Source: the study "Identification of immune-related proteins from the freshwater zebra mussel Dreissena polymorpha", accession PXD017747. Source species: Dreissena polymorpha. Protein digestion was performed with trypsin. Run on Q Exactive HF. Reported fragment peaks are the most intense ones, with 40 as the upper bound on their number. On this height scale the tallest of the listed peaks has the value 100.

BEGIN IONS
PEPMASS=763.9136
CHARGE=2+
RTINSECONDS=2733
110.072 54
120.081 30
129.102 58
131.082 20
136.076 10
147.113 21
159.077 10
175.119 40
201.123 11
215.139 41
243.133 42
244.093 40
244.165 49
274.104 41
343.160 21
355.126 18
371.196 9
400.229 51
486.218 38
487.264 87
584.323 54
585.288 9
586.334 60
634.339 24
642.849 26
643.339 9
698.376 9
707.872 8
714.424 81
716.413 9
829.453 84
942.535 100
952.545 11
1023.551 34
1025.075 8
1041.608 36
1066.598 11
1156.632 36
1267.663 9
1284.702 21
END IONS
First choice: LEQDVLDKVSPAGR, leaning; alternatively LEQDVIDKVSPAGR, doubtful
I/L variants: identical fragment masses.
Peaks accounted for, taking the likeliest candidate: 175.119 = y1, 215.139 = a2, 243.133 = b2, 244.093 = int. QD, 343.160 = int. QDV, 371.196 = b3, 400.229 = y4, 486.218 = b4, 487.264 = y5, 585.288 = b5, 586.334 = y6, 634.339 = y12-NH3 2+, 642.849 = y12 2+, 698.376 = b6, 714.424 = y7, 829.453 = y8, 942.535 = y9, 1023.551 = b9-NH3, 1041.608 = y10, 1156.632 = y11, 1267.663 = y12-NH3, 1284.702 = y12